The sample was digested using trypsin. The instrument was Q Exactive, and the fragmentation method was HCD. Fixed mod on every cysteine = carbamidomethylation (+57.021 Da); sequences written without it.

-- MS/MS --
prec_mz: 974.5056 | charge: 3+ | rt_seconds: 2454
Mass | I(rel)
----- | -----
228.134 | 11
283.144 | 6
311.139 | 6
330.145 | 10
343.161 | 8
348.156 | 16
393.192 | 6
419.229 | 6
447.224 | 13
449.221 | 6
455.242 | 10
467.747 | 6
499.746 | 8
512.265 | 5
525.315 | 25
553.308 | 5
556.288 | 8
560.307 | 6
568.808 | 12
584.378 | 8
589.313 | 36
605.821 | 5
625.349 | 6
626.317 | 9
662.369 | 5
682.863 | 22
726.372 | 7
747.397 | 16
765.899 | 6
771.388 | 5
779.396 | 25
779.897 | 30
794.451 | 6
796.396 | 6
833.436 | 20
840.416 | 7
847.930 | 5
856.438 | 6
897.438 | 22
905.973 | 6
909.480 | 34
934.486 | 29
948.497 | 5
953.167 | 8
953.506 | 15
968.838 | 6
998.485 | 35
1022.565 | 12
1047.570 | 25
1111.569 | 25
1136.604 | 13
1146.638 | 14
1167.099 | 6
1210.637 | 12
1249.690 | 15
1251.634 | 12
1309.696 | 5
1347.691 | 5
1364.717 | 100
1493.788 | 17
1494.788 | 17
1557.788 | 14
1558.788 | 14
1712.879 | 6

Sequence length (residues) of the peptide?
26 residues in total.

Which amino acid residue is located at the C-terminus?
R = arginine.

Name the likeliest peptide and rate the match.
IPARDQLDINLDPSYVITGNHPVAM[Oxidation]R
Confidence: 0.99

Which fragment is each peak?
y3 +AM[Oxidation]R (393.19); y5 +PV (589.31); y6 +H (726.37); y7 +N (840.42); y8 +G (897.44); y8 2+ (449.22); y9 +T (998.49); y9 2+ (499.75); y10 +I (1111.57); y10 2+ (556.29); y11 +V (1210.64); y11 2+ (605.82); y14 +PSY (1557.79); y14 2+ (779.40); b5 (553.31); b7 +QL (794.45); b8 +D (909.48); b8 2+ (455.24); b9 +I (1022.57); b10 +N (1136.60); b10 2+ (568.81); b11 +L (1249.69); b11 2+ (625.35); b12 +D (1364.72); b12 2+ (682.86); b15 2+ +PSY (856.44); b16 2+ +V (905.97); b21 2+ (1167.10); y6-CH4SO (662.37); y8-CH4SO (833.44); y9-CH4SO (934.49); y9-CH4SO 2+ (467.75); y10-CH4SO (1047.57); y11-CH4SO (1146.64); y12-CH4SO (1309.70); y14-CH4SO (1493.79); y14-CH4SO 2+ (747.40); b12-NH3 (1347.69); b14-H2O 2+ (765.90); b15-NH3 2+ (847.93); b17-H2O 2+ (953.51); a5 (525.32); precursor-CH4SO 3+ (953.17); int(IN) (228.13); int(PSY-H2O) (330.15); int(DIN) (343.16); int(PSY) (348.16); int(PSYV) (447.22); int(PSYVI) (560.31); y14 2+ isotope (779.90); y14-CH4SO isotope (1494.79); y14 isotope (1558.79)

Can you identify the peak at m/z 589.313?
That peak, m/z 589.313, is y5: the last 5 residues (PVAMR), charge 1+.

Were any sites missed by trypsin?
1: after R4.

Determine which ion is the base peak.
mz=1364.717; ion=b12; description=the first 12 residues (IPARDQLDINLD), charge 1+